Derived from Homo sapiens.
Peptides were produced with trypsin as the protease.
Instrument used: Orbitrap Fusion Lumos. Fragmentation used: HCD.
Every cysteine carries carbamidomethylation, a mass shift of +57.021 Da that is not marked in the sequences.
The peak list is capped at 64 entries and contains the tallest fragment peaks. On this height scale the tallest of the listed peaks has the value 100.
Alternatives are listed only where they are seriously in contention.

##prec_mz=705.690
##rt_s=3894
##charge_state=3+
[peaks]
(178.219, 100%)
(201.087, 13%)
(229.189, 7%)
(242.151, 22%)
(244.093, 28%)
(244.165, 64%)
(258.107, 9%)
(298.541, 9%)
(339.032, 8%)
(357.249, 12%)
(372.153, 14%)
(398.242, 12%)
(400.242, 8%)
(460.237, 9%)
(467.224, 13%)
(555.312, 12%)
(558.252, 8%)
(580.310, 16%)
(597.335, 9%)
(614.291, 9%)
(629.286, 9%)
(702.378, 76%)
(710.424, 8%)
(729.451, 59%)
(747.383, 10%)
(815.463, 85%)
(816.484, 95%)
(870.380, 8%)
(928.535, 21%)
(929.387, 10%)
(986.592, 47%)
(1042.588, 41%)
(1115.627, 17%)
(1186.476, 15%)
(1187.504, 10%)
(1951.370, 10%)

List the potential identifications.
DQQK(+114.04)DAEAEGLSGTTLLPK (confidence 0.99)

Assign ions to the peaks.
* 244.165 = y2
* 357.249 = y3
* 729.451 = y7
* 816.484 = y8
* 986.592 = y10
* 1115.627 = y11
* 244.093 = b2
* 372.153 = b3
* 614.291 = b4
* 929.387 = b7
* 201.087 = int AE
* 258.107 = int AEG
* 558.252 = int K(+114.04)DAE
Looks chimeric with: GALQNIIPASTGAAK (2+), giving b3 242.151, b6 597.335, y8 702.378, b7 710.424, y9 815.463, y11 1042.588